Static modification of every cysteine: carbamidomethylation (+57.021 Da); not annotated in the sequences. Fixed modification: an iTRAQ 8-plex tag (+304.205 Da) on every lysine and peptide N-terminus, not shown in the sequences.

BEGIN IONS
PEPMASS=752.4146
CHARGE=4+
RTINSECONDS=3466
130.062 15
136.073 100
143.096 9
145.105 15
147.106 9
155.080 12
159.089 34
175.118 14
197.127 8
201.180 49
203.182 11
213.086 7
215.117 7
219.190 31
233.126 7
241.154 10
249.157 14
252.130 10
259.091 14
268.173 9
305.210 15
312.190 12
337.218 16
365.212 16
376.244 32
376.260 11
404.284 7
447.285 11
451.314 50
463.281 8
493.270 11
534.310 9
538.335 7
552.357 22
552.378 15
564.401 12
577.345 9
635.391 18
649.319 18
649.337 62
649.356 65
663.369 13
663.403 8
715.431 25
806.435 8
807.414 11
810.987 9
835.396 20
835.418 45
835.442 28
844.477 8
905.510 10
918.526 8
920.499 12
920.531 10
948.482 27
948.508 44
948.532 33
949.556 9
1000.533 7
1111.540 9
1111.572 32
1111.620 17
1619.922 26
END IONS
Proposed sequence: AASDWLYIYPPGIQGLLEYTK (almost certain)
Theoretical neutral mass: 3005.6364 Da
Error: -2.4 ppm
Explained intensity: 48%
Cleavages seen: 12 of 20
Residues the ladder does not order: I8-Y9, P10-L17
Fragment assignments: 136.073 (immonium Y); 649.337 (b4); 451.314 (y1); 835.418 (b5); 948.508 (b6); 159.089 (immonium W); 948.532 (y14^2); 1111.572 (b7); 376.244 (b1); 1619.922 (y12); 715.431 (y3); 552.357 (y2); 365.212 (PPGI internal); 305.210 (whole tag); 493.270 (PPGIQ internal); 447.285 (b2); 252.130 (PPG internal); 268.173 (y2-NH3^2); 534.310 (b3); 844.477 (y4)

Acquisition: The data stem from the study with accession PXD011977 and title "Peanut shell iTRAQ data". Biological source: Arachis hypogaea. Recorded for this sample: run type: fraction series; material: shell; extract: high-pH reversed-phase peptide fraction; itraq channels: mixed treatment conditions. The digestion used trypsin. Tandem mass spectra were obtained on TripleTOF 5600.